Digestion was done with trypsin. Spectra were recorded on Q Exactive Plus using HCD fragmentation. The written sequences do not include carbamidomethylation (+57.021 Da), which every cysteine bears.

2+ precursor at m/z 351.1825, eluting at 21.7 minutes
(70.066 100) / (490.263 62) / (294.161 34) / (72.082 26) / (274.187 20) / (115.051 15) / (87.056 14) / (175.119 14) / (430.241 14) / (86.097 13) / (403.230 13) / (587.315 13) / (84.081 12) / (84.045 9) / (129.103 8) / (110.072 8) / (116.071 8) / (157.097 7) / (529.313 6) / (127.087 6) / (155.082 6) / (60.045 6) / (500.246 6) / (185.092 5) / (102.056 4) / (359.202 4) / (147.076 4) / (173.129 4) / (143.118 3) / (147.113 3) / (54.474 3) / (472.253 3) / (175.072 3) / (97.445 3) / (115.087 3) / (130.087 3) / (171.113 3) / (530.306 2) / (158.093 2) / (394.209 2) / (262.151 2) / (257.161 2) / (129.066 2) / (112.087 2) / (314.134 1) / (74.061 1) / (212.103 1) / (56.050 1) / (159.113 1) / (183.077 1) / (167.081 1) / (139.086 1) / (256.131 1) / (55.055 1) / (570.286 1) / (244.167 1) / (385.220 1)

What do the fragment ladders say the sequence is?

Precursor m/z 351.1825 at 2+ works out to 700.350 Da neutral mass.

The y series is read from the C-terminus and starts from water plus a proton (19.018):
y1 175.119: +156.101 = R
y2 274.187: +99.068 = V
y3 403.230: +129.043 = E
y4 490.263: +87.033 = S
y5 587.315: +97.052 = P
Subtract the last y ion from the whole peptide (MH+): 114.04 = possibly N, or G + G

b ladder, read from the N-terminal end, beginning with a proton (1.007):
b? 115.051: +114.044 = possibly N, or G + G
b? 212.103: +97.052 = P

Combined: {114.044}PSEVR. These steps give only the mass of each gap.

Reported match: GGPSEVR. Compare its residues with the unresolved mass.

GG weighs 114.043, for the gap of 114.044.
Whole peptide: calculated 700.350 Da, measured 700.350.

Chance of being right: 0.95
Matched peaks:
m/z 60.045: imm(S)
m/z 70.066: imm(P)
m/z 72.082: imm(V)
m/z 84.045: imm(E-H2O)
m/z 87.056: a2
m/z 102.056: imm(E)
m/z 112.087: imm(R-NH3)
m/z 115.051: b2
m/z 127.087: internal GP-CO
m/z 155.082: internal GP
m/z 157.097: internal PS-CO
m/z 158.093: y1-NH3
m/z 167.081: internal PS-H2O
m/z 175.119: y1
m/z 185.092: internal PS
m/z 212.103: b3
m/z 257.161: y2-NH3
m/z 274.187: y2
m/z 294.161: y5++
m/z 314.134: internal PSE
m/z 385.220: y3-H2O
m/z 403.230: y3
m/z 472.253: y4-H2O
m/z 490.263: y4
m/z 570.286: y5-NH3
m/z 587.315: y5